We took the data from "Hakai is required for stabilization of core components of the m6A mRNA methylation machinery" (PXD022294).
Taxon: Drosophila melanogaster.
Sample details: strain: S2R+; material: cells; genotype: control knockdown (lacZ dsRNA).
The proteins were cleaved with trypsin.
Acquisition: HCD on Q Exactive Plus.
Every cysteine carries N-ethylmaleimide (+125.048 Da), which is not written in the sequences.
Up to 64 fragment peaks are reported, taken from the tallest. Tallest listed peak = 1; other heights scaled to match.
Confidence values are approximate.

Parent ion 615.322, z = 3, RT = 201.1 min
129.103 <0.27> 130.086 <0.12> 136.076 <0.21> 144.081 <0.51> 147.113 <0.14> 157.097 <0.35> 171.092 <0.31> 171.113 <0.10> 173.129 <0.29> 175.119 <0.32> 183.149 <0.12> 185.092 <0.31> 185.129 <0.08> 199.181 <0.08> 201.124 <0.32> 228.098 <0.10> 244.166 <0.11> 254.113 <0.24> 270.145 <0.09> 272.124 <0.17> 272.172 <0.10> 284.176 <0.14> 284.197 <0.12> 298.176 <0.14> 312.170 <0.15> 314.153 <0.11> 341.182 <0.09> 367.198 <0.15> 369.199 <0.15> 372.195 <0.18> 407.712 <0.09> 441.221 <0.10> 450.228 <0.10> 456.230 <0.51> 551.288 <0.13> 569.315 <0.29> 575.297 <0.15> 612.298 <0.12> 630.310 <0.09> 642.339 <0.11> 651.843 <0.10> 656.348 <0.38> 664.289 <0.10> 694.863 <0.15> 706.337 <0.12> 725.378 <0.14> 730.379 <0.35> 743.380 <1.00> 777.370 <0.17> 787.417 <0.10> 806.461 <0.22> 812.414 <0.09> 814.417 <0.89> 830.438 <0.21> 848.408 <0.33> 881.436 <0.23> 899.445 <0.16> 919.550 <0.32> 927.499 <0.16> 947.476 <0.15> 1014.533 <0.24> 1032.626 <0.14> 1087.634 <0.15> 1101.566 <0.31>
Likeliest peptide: SPSLASSLSSLASSLSGHR
Certainty: almost certain
Modified residues: none | Molecular formula: C76H130N24O29 | Calculated mass: 1842.9436 Da | Matched intensity: 49% | Bond coverage: 15 of 18 | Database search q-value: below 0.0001 | Source protein: Putative guanine nucleotide exchange factor RhoGEF2 (RhoGEF2, O44113) | Observed mass: 1842.944 Da
Peak labels:
a2: 157.097
internal SL-CO: 173.129
y1: 175.119
b2: 185.092
internal LA: 185.129
internal SL: 201.124
b3-H2O: 254.113
b3: 272.124
internal PSL: 298.176
b4-H2O: 367.198
y3: 369.199
y7²⁺: 372.195
y8²⁺: 407.712
y4: 456.230
y11²⁺: 551.288
y5: 569.315
b7-H2O: 612.298
b7: 630.310
y13-H2O²⁺: 642.339
y6: 656.348
y14²⁺: 694.863
b8-H2O: 725.378
y15²⁺: 730.379
b9-H2O: 812.414
y8: 814.417
b10-H2O: 899.445
y9: 927.499
y10: 1014.533